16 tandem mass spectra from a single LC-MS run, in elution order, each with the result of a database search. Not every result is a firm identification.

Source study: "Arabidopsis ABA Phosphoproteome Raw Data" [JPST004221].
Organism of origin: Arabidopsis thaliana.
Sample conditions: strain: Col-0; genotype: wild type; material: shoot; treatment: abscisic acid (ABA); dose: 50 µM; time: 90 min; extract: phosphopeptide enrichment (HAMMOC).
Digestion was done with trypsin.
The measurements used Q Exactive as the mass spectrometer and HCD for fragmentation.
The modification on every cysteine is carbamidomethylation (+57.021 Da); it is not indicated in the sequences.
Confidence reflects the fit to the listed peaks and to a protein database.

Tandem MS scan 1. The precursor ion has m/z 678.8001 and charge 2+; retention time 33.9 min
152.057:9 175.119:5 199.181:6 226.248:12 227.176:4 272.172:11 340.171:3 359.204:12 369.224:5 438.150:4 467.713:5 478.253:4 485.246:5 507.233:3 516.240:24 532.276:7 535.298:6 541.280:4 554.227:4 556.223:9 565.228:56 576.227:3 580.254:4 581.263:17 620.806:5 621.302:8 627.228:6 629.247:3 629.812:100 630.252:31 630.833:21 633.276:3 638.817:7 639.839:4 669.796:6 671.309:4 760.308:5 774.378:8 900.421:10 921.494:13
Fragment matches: 175.119 is y1 +R, 359.204 is y3 +PS, 774.378 is b6, 485.246 is y5-H3PO4, 900.421 is b8-H3PO4, 629.812 is prec-H3PO4++, 669.796 is prec-H2O++
Proposed peptide: RYPELDGS[Phospho]PSR
Conf.: good, 90%
Other possibilities: n/a

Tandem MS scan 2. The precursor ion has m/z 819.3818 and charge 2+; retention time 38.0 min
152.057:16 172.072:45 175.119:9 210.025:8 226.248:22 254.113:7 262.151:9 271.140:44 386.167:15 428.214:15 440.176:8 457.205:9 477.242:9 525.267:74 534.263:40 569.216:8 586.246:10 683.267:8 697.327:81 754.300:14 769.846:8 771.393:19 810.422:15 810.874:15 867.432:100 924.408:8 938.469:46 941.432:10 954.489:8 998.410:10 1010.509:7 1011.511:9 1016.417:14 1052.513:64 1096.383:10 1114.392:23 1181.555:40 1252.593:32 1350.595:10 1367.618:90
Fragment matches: 175.119 is y1 +R, 262.151 is y2 +S, 477.242 is y4 +SQ, 534.263 is y5 +G, 697.327 is y6 +Y, 867.432 is y8 +GI, 938.469 is y9 +A, 1052.513 is y10 +N, 1181.555 is y11 +E, 1252.593 is y12 +A, 1367.618 is y13 +D, 172.072 is b2 +NG, 271.140 is b3 +V, 386.167 is b4 +D, 457.205 is b5 +A, 586.246 is b6 +E, 941.432 is b10, 1350.595 is y13-NH3, 254.113 is b3-NH3, 440.176 is b5-NH3, 569.216 is b6-NH3, 683.267 is b7-NH3, 754.300 is b8-NH3, 924.408 is b10-NH3, 810.874 is prec-NH3++
Proposed peptide: NGVDAENAGIYGSQSR
Conf.: firm, 99%
Other possibilities: n/a

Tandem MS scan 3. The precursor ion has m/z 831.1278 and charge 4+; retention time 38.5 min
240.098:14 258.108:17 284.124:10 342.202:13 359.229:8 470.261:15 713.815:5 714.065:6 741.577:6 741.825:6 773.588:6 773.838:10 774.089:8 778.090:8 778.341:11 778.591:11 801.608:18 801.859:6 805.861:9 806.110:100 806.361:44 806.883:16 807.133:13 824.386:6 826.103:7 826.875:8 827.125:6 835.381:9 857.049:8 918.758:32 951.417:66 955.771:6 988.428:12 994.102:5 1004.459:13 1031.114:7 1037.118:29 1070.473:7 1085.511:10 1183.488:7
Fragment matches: 1183.488 is y10, 857.049 is y22+++, 951.417 is y25+++ +PGE, 994.102 is y26+++ +Q, 1037.118 is y27+++ +E, 778.090 is y27++++, 342.202 is b3 +LVE, 470.261 is b4 +Q, 1085.511 is y10-H3PO4, 826.875 is prec-NH3++++, 284.124 is internal PGE, 778.341 is y27++++ isotope, 778.591 is y27++++ 2nd isotope, 827.125 is prec-NH3++++ isotope
Proposed peptide: LVEQPGEPAKEDEDEESKKPASDEIS[Phospho]EQK
Conf.: tentative, 45%
Other possibilities: LVEQPGEPAKEDEDEESKKPAS[Phospho]DEISEQK (speculative, 15%); something unlisted (tentative, 40%)
The peaks do not settle the modification site.

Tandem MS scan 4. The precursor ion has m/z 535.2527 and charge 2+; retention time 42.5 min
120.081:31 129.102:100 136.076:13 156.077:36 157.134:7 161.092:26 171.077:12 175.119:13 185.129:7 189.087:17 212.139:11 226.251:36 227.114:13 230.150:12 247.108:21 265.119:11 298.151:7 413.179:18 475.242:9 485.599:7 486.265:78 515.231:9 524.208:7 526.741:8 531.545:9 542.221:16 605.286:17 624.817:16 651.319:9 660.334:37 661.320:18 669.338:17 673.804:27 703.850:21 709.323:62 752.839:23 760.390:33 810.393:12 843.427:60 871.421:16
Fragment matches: 175.119 is y1 +R, 475.242 is y3 +WN, 661.320 is y4 +W, 760.390 is y5 +V, 843.427 is y6-H3PO4, 212.139 is b2-H3PO4, 486.265 is prec-H3PO4++, 526.741 is prec-NH3++
Proposed peptide: KT[Phospho]VWWNR
Conf.: firm, 99%
Other possibilities: n/a

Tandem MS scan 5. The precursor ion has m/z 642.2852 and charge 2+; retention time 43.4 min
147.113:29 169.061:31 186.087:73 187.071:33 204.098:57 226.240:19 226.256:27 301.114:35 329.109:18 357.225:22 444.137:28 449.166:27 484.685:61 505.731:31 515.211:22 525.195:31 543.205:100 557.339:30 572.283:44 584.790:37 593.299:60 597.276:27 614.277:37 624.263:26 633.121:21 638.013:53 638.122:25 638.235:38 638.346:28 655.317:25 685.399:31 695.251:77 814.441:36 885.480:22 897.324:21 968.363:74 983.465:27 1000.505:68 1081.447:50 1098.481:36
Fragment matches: 655.317 is y5, 1098.481 is y9, 186.087 is b2 +GQ, 301.114 is b3 +D, 357.225 is y3-H3PO4, 557.339 is y5-H3PO4, 685.399 is y6-H3PO4, 814.441 is y7-H3PO4, 885.480 is y8-H3PO4, 1000.505 is y9-H3PO4, 1081.447 is y9-NH3, 169.061 is b2-NH3, 593.299 is prec-H3PO4++
Proposed peptide: GQDAEQSLLS[Phospho]R
Conf.: good, 90%
Other possibilities: GQDAEQS[Phospho]LLSR (speculative, 10%)
The peaks do not settle the modification site.

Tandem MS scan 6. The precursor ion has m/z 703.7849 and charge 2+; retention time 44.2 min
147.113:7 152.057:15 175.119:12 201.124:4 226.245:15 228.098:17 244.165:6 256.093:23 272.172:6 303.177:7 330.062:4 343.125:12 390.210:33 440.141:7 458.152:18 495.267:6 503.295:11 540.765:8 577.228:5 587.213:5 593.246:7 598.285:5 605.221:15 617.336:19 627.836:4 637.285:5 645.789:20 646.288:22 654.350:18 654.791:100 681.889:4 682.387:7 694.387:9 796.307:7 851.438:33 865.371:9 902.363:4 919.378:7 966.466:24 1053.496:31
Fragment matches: 175.119 is y1 +R, 303.177 is y2 +Q, 390.210 is y3 +S, 503.295 is y4 +L, 617.336 is y5 +N, 851.438 is y7 +FS, 966.466 is y8 +D, 1053.496 is y9 +S, 256.093 is b3-H3PO4, 343.125 is b4-H3PO4, 458.152 is b5-H3PO4, 605.221 is b6-H3PO4, 919.378 is b9-H3PO4, 654.791 is prec-H3PO4++, 201.124 is internal LS
Proposed peptide: GS[Phospho]ESDFSNLSQR
Conf.: good, 95%
Other possibilities: n/a

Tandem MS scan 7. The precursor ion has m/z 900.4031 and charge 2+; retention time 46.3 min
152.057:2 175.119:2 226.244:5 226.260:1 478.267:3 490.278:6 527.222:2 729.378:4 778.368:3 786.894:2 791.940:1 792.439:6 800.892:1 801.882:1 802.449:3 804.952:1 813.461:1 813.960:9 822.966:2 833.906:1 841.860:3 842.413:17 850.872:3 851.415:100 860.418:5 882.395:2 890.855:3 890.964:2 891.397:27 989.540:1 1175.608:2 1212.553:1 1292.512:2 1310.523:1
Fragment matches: 175.119 is y1 +R, 490.278 is y4 +PAF, 989.540 is y8, 1175.608 is y10 +GE, 778.368 is y13++ +RGS[Phospho], 1310.523 is b11, 729.378 is y13-H3PO4++, 786.894 is y14-H3PO4++, 527.222 is b5-H3PO4, 1212.553 is b11-H3PO4, 1292.512 is b11-H2O, 851.415 is prec-H3PO4++, 891.397 is prec-H2O++
Proposed peptide: EDRGS[Phospho]GEEEKIPAFR
Conf.: good, 90%
Other possibilities: n/a

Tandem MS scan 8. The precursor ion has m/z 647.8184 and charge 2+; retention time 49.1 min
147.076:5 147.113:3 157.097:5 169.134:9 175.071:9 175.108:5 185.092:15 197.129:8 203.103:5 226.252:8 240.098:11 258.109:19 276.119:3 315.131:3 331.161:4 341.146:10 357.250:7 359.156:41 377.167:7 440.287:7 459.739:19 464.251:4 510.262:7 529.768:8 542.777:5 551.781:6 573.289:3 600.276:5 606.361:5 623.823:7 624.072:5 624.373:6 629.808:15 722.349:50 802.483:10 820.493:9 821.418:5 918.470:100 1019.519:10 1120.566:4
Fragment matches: 147.113 is y1 +K, 357.250 is y3 +PL, 722.349 is y6 +PST[Phospho], 821.418 is y7 +V, 918.470 is y8 +P, 459.739 is y8++, 1019.519 is y9 +T, 510.262 is y9++, 1120.566 is y10 +T, 175.071 is b2 +SS, 276.119 is b3 +T, 377.167 is b4 +T, 573.289 is b6 +PV, 440.287 is y4-H3PO4, 624.373 is y6-H3PO4, 820.493 is y8-H3PO4, 551.781 is y10-H2O++, 258.109 is b3-H2O, 359.156 is b4-H2O, 147.076 is a2, 157.097 is internal PS-CO, 169.134 is internal PV-CO, 175.108 is internal TT-CO, 185.092 is internal PS, 197.129 is internal PV, 203.103 is internal TT
Proposed peptide: SSTTPVPST[Phospho]PLK
Conf.: good, 90%
Other possibilities: SSTTPVPS[Phospho]TPLK (speculative, 10%)
The peaks do not settle the modification site.

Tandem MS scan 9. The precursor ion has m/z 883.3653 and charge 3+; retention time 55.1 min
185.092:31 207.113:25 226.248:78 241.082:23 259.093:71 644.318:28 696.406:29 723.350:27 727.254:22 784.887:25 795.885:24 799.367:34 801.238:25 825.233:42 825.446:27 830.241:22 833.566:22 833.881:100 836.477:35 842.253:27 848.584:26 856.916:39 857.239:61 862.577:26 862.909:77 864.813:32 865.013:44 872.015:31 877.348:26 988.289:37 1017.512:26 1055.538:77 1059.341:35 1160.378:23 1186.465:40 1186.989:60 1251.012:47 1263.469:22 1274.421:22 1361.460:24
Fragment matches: 988.289 is y7, 1059.341 is y8 +A, 1160.378 is y9 +T, 1274.421 is y10 +N, 1361.460 is y11 +S, 696.406 is b7, 825.446 is b8 +E, 1055.538 is b10 +TE, 644.318 is b12++ +MT, 1251.012 is b22++, 259.093 is y2-H2O, 727.254 is y6-H2O, 877.348 is prec-H2O+++
Proposed peptide: GVKPQSVETEMTSNTAY[Phospho]HSEDEE
Conf.: fair, 65%
Other possibilities: GVKPQSVETEMTSNTAYHS[Phospho]EDEE (speculative, 25%)
The peaks do not settle the modification site.

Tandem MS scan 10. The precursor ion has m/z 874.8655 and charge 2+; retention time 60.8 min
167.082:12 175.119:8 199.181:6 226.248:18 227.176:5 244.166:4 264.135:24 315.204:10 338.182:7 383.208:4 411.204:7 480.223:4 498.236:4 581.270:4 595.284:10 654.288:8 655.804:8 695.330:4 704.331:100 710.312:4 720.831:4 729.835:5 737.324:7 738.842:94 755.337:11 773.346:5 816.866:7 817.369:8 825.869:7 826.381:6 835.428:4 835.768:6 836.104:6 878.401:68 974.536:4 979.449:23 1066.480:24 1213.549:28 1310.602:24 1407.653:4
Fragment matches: 175.119 is y1 +R, 338.182 is y2 +Y, 595.284 is y4 +QE, 710.312 is y5 +D, 878.401 is y7 +PA, 979.449 is y8 +T, 1066.480 is y9 +S, 1213.549 is y10 +F, 1310.602 is y11 +P, 655.804 is y11++, 1407.653 is y12 +P, 704.331 is y12++, 695.330 is y12-H2O++, 738.842 is y13-H3PO4++, 773.346 is b8-H3PO4, 825.869 is prec-H3PO4++
Proposed peptide: SSS[Phospho]PPFSTPADQEYR
Conf.: good, 90%
Other possibilities: S[Phospho]SSPPFSTPADQEYR (speculative, 5%)
The peaks do not settle the modification site.

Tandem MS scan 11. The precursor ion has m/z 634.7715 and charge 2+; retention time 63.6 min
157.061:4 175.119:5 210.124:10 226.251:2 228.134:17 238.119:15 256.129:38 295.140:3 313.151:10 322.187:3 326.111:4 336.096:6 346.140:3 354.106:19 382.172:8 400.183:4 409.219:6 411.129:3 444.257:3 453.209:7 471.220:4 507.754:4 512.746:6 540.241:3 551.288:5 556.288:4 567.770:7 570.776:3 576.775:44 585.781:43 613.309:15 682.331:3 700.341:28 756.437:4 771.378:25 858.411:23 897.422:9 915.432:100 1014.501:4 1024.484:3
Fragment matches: 175.119 is y1 +R, 322.187 is y2 +F, 409.219 is y3 +S, 556.288 is y4 +F, 613.309 is y5 +G, 700.341 is y6 +S, 771.378 is y7 +A, 858.411 is y8 +S, 915.432 is y9 +G, 1014.501 is y10 +V, 507.754 is y10++, 354.106 is b3 +S[Phospho]SV, 411.129 is b4 +G, 682.331 is y6-H2O, 897.422 is y9-H2O, 157.061 is b2-H3PO4, 256.129 is b3-H3PO4, 336.096 is b3-H2O, 313.151 is b4-H3PO4, 400.183 is b5-H3PO4, 471.220 is b6-H3PO4, 326.111 is a3, 585.781 is prec-H3PO4++
Proposed peptide: S[Phospho]SVGSASGFSFR
Conf.: fair, 70%
Other possibilities: SS[Phospho]VGSASGFSFR (speculative, 30%)
The peaks do not settle the modification site.

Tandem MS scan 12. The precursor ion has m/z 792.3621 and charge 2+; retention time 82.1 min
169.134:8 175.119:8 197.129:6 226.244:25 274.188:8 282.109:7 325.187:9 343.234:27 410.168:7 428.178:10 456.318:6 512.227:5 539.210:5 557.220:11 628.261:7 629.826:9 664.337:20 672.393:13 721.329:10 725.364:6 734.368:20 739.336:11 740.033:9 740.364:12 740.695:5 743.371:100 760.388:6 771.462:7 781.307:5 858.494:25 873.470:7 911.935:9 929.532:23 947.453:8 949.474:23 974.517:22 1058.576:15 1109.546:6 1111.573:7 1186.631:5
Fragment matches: 343.234 is y3 +PVK, 456.318 is y4 +L, 672.393 is y6 +TD, 771.462 is y7 +V, 858.494 is y8 +S, 929.532 is y9 +A, 1058.576 is y10 +E, 1186.631 is y11 +Q, 428.178 is b4-H3PO4, 557.220 is b5-H3PO4, 628.261 is b6-H3PO4, 743.371 is prec-H3PO4++, 169.134 is internal PV-CO, 197.129 is internal PV
Proposed peptide: [Acetyl]-S[Phospho]STQEASVTDLPVK
Conf.: tentative, 50%
Other possibilities: [Acetyl]-SS[Phospho]TQEASVTDLPVK (speculative, 30%); [Acetyl]-SST[Phospho]QEASVTDLPVK (speculative, 20%)
The peaks do not settle the modification site.

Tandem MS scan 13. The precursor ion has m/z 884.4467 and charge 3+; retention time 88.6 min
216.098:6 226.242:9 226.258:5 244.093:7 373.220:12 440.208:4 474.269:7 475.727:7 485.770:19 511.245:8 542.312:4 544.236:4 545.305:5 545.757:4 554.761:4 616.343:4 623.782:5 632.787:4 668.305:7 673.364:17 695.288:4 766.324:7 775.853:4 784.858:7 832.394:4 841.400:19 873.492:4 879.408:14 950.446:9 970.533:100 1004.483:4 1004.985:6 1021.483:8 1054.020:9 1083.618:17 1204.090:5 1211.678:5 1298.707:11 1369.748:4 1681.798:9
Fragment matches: 373.220 is y3 +PTR, 474.269 is y4 +T, 545.305 is y5 +A, 616.343 is y6 +A, 673.364 is y7 +G, 970.533 is y10 +PSL, 485.770 is y10++, 1083.618 is y11 +L, 542.312 is y11++, 1211.678 is y12 +Q, 1298.707 is y13 +S, 1369.748 is y14 +A, 695.288 is b6, 766.324 is b7 +A, 879.408 is b8 +L, 440.208 is b8++, 950.446 is b9 +A, 475.727 is b9++, 1021.483 is b10 +A, 511.245 is b10++, 554.761 is b11++ +S, 784.858 is b16++, 1681.798 is b17 +L, 841.400 is b17++, 1054.020 is b22++, 545.757 is b11-H2O++, 632.787 is b13-H2O++, 668.305 is b14-H2O++, 775.853 is b16-H2O++, 832.394 is b17-H2O++, 216.098 is internal SQ
Proposed peptide: SRS[Phospho]NVAALAASSSASQLPSLGAATPTR
Conf.: fair, 65%
Other possibilities: S[Phospho]RSNVAALAASSSASQLPSLGAATPTR (speculative, 35%)
The peaks do not settle the modification site.

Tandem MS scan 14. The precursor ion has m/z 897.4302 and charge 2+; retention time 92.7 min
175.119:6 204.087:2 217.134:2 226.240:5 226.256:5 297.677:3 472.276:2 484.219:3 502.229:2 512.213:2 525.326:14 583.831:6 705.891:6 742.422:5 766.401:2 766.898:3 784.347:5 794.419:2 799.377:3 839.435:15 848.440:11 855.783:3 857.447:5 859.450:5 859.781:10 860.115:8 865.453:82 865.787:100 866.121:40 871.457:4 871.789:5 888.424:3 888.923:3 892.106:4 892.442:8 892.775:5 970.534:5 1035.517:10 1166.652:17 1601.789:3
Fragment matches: 472.276 is y4, 742.422 is y6 +NR, 857.447 is y7 +D, 970.534 is y8 +L, 1166.652 is y10 +PV, 583.831 is y10++, 705.891 is y12++ +PF, 839.435 is b8-H3PO4, 848.440 is prec-H3PO4++, 888.424 is prec-H2O++, 888.923 is prec-NH3++
Proposed peptide: [Acetyl]-S[Phospho]SSPFPVLDNRPIDK
Conf.: tentative, 50%
Other possibilities: [Acetyl]-SSS[Phospho]PFPVLDNRPIDK (speculative, 25%); [Acetyl]-SS[Phospho]SPFPVLDNRPIDK (speculative, 10%)
The peaks do not settle the modification site.

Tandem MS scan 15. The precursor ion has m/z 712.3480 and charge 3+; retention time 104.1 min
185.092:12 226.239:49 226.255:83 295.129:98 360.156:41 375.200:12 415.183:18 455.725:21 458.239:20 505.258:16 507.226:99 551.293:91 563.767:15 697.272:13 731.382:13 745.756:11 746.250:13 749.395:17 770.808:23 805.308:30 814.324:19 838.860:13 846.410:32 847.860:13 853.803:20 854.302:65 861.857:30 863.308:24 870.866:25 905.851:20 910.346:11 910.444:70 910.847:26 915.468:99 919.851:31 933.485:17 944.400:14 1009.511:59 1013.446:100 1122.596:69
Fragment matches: 749.395 is y7, 375.200 is y7++, 1013.446 is y9 +PS[Phospho], 507.226 is y9++, 563.767 is y10++ +L, 551.293 is b5, 910.444 is b8 +PFD, 455.725 is b8++, 1009.511 is b9 +V, 505.258 is b9++, 1122.596 is b10 +L, 731.382 is y7-H2O, 915.468 is y9-H3PO4, 458.239 is y9-H3PO4++, 360.156 is internal PFD
Proposed peptide: HATIQPFDVLPS[Phospho]PTFSAAR
Conf.: tentative, 60%
Other possibilities: HATIQPFDVLPSPTFS[Phospho]AAR (speculative, 25%)
The peaks do not settle the modification site.

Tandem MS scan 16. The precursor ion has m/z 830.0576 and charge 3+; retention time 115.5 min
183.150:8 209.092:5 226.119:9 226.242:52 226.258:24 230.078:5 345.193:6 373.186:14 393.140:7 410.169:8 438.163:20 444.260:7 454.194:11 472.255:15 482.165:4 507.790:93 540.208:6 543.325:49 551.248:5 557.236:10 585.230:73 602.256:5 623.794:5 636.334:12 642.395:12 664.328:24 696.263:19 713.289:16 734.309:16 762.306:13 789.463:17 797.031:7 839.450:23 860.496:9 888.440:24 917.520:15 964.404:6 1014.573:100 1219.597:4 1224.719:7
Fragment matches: 543.325 is y5, 642.395 is y6 +V, 789.463 is y7 +F, 860.496 is y8 +A, 917.520 is y9 +G, 1014.573 is y10 +P, 507.790 is y10++, 1224.719 is y12 +PI, 888.440 is y17++, 209.092 is b2 +[Gln->pyro-Glu]-QP, 438.163 is b4 +DN, 585.230 is b5 +F, 713.289 is b6 +Q, 839.450 is y17-H3PO4++, 696.263 is b6-NH3, 410.169 is a4, 557.236 is a5, 226.119 is internal QP, 230.078 is internal DN, 373.186 is internal FQP, 472.255 is internal PGAFV, 602.256 is internal PDNFQ
Proposed peptide: [Gln->pyro-Glu]-QPDNFQPSEAS[Phospho]PIPGAFVPGLTR
Conf.: good, 90%
Other possibilities: [Gln->pyro-Glu]-QPDNFQPS[Phospho]EASPIPGAFVPGLTR (speculative, 10%)
The peaks do not settle the modification site.